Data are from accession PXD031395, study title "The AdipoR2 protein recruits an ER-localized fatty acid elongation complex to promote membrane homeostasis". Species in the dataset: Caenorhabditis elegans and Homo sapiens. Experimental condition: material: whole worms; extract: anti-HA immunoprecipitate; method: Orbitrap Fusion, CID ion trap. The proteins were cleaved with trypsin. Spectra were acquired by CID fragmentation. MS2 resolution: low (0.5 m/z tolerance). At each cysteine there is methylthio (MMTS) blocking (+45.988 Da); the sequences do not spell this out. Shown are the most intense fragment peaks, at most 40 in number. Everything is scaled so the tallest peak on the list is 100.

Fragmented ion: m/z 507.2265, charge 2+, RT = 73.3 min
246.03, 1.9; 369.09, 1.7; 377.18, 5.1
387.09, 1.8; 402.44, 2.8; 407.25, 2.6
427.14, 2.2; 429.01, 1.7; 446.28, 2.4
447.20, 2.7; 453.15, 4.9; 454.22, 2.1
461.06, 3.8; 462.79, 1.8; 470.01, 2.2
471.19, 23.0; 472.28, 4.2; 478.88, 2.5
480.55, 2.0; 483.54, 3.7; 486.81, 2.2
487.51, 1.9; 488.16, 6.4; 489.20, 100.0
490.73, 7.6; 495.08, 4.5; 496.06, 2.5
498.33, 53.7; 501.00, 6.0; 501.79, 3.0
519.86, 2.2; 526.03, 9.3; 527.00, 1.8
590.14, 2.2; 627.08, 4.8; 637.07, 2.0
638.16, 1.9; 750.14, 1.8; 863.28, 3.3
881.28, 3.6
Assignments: 377.18 y3; 526.03 y4; 627.08 y5; 387.09 b4; 488.16 b5; 881.28 b8; 471.19 b5-NH3; 863.28 b8-H2O; 498.33 prec-H2O++; 472.28 b5-NH3 isotope; 527.00 y4 isotope
Candidate: SVSLTCMIN
Confidence: 0.99
Elemental formula: C40H72N10O14S3 | Monoisotopic mass: 1012.4392 Da | Error: -0.7 ppm | Matched intensity: 40% | Bond coverage: 4 of 8 | Precursor neutral mass: 1012.438 Da | Order not shown by the fragments: S1-L4, M7-I8